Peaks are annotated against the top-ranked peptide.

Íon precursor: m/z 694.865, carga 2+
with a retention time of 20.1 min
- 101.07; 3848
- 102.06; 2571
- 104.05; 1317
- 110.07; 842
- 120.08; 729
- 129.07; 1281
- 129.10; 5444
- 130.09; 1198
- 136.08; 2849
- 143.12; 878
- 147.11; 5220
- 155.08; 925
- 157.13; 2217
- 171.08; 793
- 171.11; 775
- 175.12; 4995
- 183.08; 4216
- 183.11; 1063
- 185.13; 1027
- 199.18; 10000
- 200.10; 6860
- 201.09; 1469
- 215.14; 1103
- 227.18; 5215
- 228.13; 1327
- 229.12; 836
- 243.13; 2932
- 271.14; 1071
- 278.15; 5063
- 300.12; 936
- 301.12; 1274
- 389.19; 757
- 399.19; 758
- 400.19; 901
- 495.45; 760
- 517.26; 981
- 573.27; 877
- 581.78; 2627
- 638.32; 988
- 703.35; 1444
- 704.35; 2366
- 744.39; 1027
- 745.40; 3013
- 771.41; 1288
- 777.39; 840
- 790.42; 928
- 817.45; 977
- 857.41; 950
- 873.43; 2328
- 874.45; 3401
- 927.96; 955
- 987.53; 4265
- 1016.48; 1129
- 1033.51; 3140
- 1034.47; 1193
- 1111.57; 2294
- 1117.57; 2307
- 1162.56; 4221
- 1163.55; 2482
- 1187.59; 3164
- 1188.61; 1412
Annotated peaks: 102.06 (immonium E), 104.05 (immonium M), 129.10 (y_1-H2O), 130.09 (y_1-NH3), 147.11 (y_1), 199.18 (a_2), 227.18 (b_2), 278.15 (y_2), 389.19 (y_3-H2O), 517.26 (y_8(2+)), 573.27 (y_9-NH3(2+)), 581.78 (y_9(2+)), 638.32 (y_10(2+)), 790.42 (y_6), 1016.48 (y_8-NH3), 1033.51 (y_8), 1111.57 (b_9), 1162.56 (y_9)
Likeliest peptide: LLENENRLEMK, probability 99%
Modified residues: none
Formula: C58H101N17O20S
Calculated monoisotopic mass: 1387.7129 Da
Backbone bonds with an ion: 6 of 10
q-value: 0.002
Protein: FAT atypical cadherin 1 (Fat1, A0A1L1SQU7)
Position in protein: 3869-3879
Taxon: Mus musculus
Precursor neutral mass: 1387.715 Da
Order taken from the database: N4-E5, N6-E9

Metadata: The sample was obtained from Mus musculus. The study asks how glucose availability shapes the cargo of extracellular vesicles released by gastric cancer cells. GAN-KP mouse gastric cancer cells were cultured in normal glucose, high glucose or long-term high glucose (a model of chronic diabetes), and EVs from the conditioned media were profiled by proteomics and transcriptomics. Conditions of this sample: strain: GAN-KP gastric cancer cells; material: extracellular vesicles from conditioned medium. Proteolysis was carried out with trypsin. Measurements were performed with Q Exactive as the instrument.